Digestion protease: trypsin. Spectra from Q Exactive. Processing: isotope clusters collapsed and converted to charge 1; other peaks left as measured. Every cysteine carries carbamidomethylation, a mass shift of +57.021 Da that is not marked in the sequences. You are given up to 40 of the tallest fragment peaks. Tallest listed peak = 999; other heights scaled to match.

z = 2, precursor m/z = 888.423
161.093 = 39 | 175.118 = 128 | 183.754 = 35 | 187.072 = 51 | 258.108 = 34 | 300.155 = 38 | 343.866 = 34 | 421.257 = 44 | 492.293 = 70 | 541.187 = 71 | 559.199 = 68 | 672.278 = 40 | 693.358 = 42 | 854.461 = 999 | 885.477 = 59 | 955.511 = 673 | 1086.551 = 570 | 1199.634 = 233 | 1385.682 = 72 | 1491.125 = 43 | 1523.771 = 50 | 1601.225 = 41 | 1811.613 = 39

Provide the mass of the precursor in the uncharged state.
Subtract 1.00728 from the m/z and multiply the result by 2: 1774.831 Da.

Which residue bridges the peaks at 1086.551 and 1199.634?
Gap 113.083: leucine or isoleucine (L/I), residue mass 113.084.

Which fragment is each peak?
y1 +R: 175.118
y3 +FV: 421.257
y4 +A: 492.293
y7 +PHQ: 854.461
y8 +T: 955.511
y9 +M: 1086.551
y10 +L: 1199.634
y12 +GE: 1385.682
y12++: 693.358
b3-H2O: 258.108
b6-H2O: 559.199
b7-H2O: 672.278
a2: 161.093
internal-GE: 187.072
internal-GEL: 300.155

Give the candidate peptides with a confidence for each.
1. STSDGELMTPHQAFVR 99%

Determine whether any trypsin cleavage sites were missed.
Count: 0.

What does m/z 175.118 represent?
What appears at m/z 175.118 is y1, namely the last residue (R), charge 1+.